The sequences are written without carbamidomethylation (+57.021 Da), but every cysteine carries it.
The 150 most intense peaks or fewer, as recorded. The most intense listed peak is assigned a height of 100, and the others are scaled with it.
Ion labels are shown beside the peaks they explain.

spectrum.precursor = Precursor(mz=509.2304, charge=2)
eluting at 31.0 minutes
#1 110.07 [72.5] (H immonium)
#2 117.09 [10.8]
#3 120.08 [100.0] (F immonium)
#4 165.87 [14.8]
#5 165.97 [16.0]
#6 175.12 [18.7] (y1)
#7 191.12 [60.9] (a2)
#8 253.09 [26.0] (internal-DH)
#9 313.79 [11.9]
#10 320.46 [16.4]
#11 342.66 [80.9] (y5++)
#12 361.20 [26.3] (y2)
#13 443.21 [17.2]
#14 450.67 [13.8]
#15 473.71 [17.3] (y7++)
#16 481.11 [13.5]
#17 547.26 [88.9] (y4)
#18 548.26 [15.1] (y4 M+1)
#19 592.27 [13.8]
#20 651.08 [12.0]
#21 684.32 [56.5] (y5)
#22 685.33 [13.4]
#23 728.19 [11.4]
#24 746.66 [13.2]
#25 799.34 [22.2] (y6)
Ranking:
1. AFDHGEWR (confidence 99%)
Modified residues: none; Molecular formula: C46H60N14O13; Precursor error: -0.2 ppm; Cleavages seen: 6 of 7; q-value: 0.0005; Observed mass: 1016.446 Da

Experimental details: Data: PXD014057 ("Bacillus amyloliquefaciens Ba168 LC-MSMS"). Taxon: Bacillus amyloliquefaciens. Conditions of this sample: strain: Ba168 (CGMCC 6462); material: culture supernatant proteins; medium: inorganic nitrogen medium (glucose, ammonium sulfate); time: 72 h; extract: ammonium sulfate precipitate, tryptic digest. Proteolytic enzyme: trypsin. Run on Q Exactive.